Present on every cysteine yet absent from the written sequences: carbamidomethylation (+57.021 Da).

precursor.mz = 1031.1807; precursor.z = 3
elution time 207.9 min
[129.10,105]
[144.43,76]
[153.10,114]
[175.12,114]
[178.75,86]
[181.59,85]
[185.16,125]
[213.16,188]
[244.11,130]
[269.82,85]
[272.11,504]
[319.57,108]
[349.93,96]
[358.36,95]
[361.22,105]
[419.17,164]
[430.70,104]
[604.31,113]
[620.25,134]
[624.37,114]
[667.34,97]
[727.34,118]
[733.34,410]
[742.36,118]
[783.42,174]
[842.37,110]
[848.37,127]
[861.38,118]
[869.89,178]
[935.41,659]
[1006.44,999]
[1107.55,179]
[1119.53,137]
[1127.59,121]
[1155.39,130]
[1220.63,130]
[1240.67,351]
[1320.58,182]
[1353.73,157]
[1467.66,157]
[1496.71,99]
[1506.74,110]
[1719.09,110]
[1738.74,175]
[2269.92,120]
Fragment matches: y1 = 175.12 | a2 = 185.16 | b2 = 213.16 | y3 = 361.22 | y5 = 604.31 | b6-NH3 = 667.34 | y6 = 733.34 | b7 = 783.42 | y7 = 848.37 | y8 = 935.41 | y9 = 1006.44 | y10 = 1119.53 | y12 = 1320.58 | y13 = 1467.66 | y26++ = 1496.71
Candidate peptides: {"VLELDNVK[Carbamyl]SEIIPMFSNLASDEQDSVR": "65%", "[Carbamyl]-VLELDNVKSEIIPMFSNLASDEQDSVR": "35%"}
Protein: Serine/threonine-protein phosphatase 2A 65 kDa regulatory subunit A alpha isoform (PPP2R1A, P30153)
Location: 195-221
Organism: Homo sapiens

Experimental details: Taxonomy: Homo sapiens. The protease used was trypsin. The method of fragmentation was HCD.